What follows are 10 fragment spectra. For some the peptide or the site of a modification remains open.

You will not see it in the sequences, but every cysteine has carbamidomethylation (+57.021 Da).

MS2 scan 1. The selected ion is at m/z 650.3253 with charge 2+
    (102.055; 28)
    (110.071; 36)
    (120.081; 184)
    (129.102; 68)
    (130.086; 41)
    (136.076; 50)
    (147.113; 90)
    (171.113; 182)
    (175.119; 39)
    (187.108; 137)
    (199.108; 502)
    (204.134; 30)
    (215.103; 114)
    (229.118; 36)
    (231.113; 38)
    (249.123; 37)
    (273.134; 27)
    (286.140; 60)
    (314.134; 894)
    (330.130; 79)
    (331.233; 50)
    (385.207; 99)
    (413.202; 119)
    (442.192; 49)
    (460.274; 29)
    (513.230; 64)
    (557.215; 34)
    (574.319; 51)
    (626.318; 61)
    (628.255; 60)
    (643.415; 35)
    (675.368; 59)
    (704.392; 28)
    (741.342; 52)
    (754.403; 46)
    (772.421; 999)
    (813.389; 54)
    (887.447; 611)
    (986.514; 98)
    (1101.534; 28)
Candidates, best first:
1. (+27.99)-GLDVDPTNEALK: 85%
Modified residues: formylation on the N-terminus | Theoretical neutral mass: 1298.6354 Da
Ions assigned:
  102.055 imm(E)
  129.102 y1-H2O
  130.086 y1-NH3
  147.113 y1
  171.113 a2
  187.108 int. DV-CO
  199.108 b2
  215.103 int. DV
  229.118 int. LD
  286.140 a3
  314.134 b3
  330.130 int. DVD
  331.233 y3
  385.207 a4
  413.202 b4
  442.192 int. PTNE
  460.274 y4
  513.230 int. PTNEA
  574.319 y5
  626.318 int. PTNEAL
  675.368 y6
  754.403 y7-H2O
  772.421 y7
  887.447 y8
  986.514 y9
  1101.534 y10

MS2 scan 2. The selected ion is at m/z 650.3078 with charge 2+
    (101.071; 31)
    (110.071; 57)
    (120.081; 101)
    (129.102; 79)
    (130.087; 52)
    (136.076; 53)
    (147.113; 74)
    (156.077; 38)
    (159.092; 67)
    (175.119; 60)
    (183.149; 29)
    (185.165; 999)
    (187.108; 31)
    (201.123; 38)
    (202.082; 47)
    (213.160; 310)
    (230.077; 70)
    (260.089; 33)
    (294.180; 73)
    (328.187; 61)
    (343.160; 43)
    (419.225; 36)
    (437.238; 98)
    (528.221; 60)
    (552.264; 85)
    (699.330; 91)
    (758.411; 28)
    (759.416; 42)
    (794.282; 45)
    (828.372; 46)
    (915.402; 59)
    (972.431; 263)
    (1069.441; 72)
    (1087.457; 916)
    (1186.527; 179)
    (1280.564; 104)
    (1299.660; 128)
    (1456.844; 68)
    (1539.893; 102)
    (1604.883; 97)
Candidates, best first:
1. IVDGSEFDE(+14.02)FK: 90%
Modified residues: methylation on E9 | Theoretical neutral mass: 1298.6030 Da
Ions assigned:
  120.081 imm(F)
  129.102 y1-H2O
  130.087 y1-NH3
  147.113 y1
  185.165 a2
  213.160 b2
  260.089 int. DGS
  294.180 y2
  328.187 b3
  419.225 y3-H2O
  437.238 y3
  552.264 y4
  699.330 y5
  828.372 y6
  915.402 y7
  972.431 y8
  1069.441 y9-H2O
  1087.457 y9
  1186.527 y10

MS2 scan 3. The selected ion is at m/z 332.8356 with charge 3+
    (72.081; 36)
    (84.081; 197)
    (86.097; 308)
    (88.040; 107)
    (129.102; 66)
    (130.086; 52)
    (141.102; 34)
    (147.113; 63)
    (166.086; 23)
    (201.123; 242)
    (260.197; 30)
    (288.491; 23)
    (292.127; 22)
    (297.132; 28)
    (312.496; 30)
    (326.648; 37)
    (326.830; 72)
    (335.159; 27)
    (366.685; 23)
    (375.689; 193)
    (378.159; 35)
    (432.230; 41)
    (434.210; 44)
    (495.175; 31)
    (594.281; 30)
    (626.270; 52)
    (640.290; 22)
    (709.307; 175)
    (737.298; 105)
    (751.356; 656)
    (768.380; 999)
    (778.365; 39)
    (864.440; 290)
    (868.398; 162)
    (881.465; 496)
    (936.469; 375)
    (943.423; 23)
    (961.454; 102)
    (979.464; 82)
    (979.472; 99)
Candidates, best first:
1. DIVELELK, carrying a calcium ion in place of two protons (+37.947 Da) at an undetermined site: 90%
Ions assigned:
  72.081 imm(V)
  84.081 imm(K-NH3)
  86.097 imm(L/I)
  88.040 a1
  129.102 y1-H2O
  130.086 y1-NH3
  147.113 y1
  201.123 a2
  260.197 y2
  326.648 y5-NH3^2
  326.830 parent-H2O^3
  335.159 y5^2
  375.689 y6-H2O^2
  432.230 y7-H2O^2
  709.307 a6
  737.298 b6
  751.356 y6-NH3
  768.380 y6
  864.440 y7-NH3
  881.465 y7

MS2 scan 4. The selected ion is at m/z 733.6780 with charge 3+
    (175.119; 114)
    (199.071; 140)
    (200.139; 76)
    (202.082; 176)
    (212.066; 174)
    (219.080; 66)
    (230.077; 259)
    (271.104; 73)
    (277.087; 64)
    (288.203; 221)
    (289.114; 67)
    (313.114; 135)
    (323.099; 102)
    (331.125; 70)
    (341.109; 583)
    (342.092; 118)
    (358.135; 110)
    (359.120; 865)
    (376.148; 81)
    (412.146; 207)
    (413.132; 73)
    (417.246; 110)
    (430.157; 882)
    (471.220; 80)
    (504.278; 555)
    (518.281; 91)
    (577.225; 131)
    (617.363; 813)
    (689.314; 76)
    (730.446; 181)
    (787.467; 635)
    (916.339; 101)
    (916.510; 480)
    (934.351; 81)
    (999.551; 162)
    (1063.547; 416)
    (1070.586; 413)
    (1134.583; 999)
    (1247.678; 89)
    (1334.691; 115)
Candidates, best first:
1. (+27.99)-NSEAFSSNSIAM(+15.99)EGILSELR: 80%
2. NS(+27.99)EAFSSNSIAM(+15.99)EGILSELR: 5%
The site of the modification is ambiguous.
Ions assigned (first sequence):
  175.119 y1
  202.082 a2
  212.066 b2-H2O
  219.080 int. AM(+15.99)
  230.077 b2
  271.104 int. SSN-H2O
  277.087 int. M(+15.99)E
  288.203 y2
  289.114 int. SSN
  331.125 a3
  341.109 b3-H2O
  342.092 b3-NH3
  359.120 b3
  376.148 int. SSNS
  412.146 b4-H2O
  413.132 b4-NH3
  417.246 y3
  430.157 b4
  504.278 y4
  577.225 b5
  617.363 y5
  730.446 y6
  787.467 y7
  916.510 y8
  934.351 b9-H2O
  999.551 y9-CH4SO
  1063.547 y9
  1070.586 y10-CH4SO
  1134.583 y10
  1247.678 y11
  1334.691 y12

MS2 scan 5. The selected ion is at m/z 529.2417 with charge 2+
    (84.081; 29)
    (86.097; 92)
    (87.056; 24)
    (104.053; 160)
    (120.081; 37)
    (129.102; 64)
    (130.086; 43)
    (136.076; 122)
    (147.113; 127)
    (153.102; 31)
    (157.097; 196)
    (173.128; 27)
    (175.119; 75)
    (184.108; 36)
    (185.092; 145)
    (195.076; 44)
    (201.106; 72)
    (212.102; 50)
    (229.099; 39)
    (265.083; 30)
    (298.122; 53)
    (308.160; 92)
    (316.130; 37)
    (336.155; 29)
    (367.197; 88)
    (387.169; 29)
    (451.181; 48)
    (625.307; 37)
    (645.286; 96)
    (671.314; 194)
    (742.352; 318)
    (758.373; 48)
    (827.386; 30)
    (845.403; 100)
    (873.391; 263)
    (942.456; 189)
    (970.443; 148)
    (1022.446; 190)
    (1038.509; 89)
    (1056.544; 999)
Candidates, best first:
1. SPMAGT(+27.99)FYR: 85%
Modified residues: formylation on T6 | Theoretical neutral mass: 1056.4699 Da
Ions assigned:
  104.053 imm(M)
  120.081 imm(F)
  136.076 imm(Y)
  157.097 a2
  175.119 y1
  185.092 b2
  298.122 b3-H2O
  316.130 b3
  387.169 b4
  671.314 y5
  742.352 y6
  873.391 y7
  970.443 y8

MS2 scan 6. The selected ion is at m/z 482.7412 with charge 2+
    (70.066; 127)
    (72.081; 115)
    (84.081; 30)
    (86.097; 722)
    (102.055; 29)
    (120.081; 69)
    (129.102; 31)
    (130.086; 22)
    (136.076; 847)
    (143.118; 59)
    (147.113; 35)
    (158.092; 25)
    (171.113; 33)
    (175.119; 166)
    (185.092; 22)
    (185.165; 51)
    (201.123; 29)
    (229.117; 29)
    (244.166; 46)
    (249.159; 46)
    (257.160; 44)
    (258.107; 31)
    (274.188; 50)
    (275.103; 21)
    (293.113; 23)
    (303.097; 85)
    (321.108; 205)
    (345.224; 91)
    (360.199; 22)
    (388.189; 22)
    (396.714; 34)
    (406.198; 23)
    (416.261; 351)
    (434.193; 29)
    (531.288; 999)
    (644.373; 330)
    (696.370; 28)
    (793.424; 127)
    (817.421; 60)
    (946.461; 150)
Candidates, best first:
1. (+27.99)-EYIDAAVR: 80%
Ions assigned:
  72.081 imm(V)
  86.097 imm(L/I)
  102.055 imm(E)
  136.076 imm(Y)
  143.118 int. AV-CO
  158.092 y1-NH3
  171.113 int. AV
  175.119 y1
  201.123 int. ID-CO
  229.117 int. ID
  257.160 y2-NH3
  258.107 int. DAA
  274.188 y2
  293.113 a2
  303.097 b2-H2O
  321.108 b2
  345.224 y3
  406.198 a3
  416.261 y4
  434.193 b3
  531.288 y5
  644.373 y6

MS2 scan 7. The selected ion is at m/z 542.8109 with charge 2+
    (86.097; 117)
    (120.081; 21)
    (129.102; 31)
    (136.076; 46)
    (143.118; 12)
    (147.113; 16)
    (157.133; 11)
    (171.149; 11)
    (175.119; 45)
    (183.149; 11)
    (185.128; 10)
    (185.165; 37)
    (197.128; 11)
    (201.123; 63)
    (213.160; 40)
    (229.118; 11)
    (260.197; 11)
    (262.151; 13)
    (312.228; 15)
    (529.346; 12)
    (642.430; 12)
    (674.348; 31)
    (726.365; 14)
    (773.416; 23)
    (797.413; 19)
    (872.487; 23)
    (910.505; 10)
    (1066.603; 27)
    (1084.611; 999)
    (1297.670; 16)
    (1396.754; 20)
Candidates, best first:
1. (+27.99)-REELVAAIR: 30%
Ions assigned:
  86.097 imm(L/I)
  175.119 y1
  529.346 y5
  642.430 y6
  797.413 b7
  910.505 b8
  1084.611 parent

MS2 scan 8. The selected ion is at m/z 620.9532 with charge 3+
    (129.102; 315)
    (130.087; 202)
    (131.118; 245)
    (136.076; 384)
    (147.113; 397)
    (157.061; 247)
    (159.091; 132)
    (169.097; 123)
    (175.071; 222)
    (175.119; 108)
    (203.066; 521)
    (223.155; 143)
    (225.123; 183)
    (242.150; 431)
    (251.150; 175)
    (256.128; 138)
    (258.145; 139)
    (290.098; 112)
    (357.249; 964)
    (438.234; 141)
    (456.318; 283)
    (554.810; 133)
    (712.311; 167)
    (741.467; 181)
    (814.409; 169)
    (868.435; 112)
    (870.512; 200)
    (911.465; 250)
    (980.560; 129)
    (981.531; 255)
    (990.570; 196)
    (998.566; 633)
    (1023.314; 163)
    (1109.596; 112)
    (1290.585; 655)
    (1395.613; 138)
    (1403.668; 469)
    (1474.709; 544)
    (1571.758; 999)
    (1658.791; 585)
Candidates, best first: none found

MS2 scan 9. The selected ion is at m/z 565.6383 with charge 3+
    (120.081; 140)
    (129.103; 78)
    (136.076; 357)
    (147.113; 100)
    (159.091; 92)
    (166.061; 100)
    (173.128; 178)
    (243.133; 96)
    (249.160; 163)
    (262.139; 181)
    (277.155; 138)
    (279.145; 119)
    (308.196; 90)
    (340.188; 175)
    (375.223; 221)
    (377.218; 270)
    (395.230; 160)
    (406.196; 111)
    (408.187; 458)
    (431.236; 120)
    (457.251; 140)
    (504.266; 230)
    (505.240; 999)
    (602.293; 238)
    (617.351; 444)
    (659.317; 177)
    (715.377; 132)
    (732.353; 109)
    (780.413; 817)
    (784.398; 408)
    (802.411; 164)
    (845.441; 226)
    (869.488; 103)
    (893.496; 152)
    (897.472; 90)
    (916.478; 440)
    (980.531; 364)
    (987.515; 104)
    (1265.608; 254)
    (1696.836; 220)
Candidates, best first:
1. (+27.99)-HLEPPLSIYLELDK: 85%
Modified residues: formylation on the N-terminus | Theoretical neutral mass: 1693.8927 Da
Ions assigned:
  129.103 y1-H2O
  136.076 imm(Y)
  147.113 y1
  166.061 b1
  243.133 int. LE
  249.160 int. IY-CO
  262.139 y2
  277.155 int. IY
  279.145 b2
  308.196 int. PPL
  340.188 int. LEP
  375.223 y3
  395.230 int. PPLS
  406.196 int. YLE
  408.187 b3
  504.266 y4
  505.240 b4
  602.293 b5
  617.351 y5
  715.377 b6
  780.413 y6
  784.398 b7-H2O
  802.411 b7
  893.496 y7
  980.531 y8

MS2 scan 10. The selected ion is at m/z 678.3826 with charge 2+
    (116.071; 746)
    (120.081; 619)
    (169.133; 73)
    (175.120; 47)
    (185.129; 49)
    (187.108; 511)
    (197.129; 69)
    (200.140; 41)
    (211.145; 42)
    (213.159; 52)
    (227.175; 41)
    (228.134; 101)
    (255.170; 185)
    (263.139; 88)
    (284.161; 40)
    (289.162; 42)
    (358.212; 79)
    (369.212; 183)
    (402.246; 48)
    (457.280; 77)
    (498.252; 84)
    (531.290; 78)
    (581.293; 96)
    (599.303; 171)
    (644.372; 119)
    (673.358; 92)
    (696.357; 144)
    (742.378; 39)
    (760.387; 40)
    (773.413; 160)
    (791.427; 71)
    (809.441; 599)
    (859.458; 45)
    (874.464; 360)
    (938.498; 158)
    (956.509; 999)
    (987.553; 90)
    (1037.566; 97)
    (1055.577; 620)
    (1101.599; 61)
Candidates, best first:
1. (+27.99)-IINLTELELNR: 85%
Modified residues: formylation on the N-terminus | Theoretical neutral mass: 1354.7456 Da
Ions assigned:
  175.120 y1
  227.175 a2
  255.170 b2
  289.162 y2
  369.212 b3
  402.246 y3
  531.290 y4
  644.372 y5
  773.413 y6
  874.464 y7
  987.553 y8
  1101.599 y9
Likely interfering peptide: PVSVDTPLFVIAP (2+), giving y1 116.071, y2 187.108, b2 197.129, b3 284.161, b6 599.303, b7 696.357, b8 809.441, b9 956.509, b10 1055.577

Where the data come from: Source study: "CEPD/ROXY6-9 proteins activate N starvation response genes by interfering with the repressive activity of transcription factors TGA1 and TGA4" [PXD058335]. The origin of the sample is Arabidopsis thaliana. Proximity labeling (TurboID) was used to identify proteins near the glutaredoxin-like protein ROXY9/CEPD in Arabidopsis roots, to understand how CEPDs activate nitrogen starvation response genes through TGA1/TGA4 transcription factors. Roots from UBQ10:HA2-TurboID-ROXY9 lines (cepd quadruple mutant background) and a UBQ10:HA2-TurboID control line, grown under full-nutrition or full-to-low nitrogen transfer regimes, were biotin-labeled in 4 independent experiments. Protein digestion was performed with trypsin. Analysis was carried out on Q Exactive HF. Peaks come from MaxQuant's processed lists, in which most multiply charged fragments are given as 1+.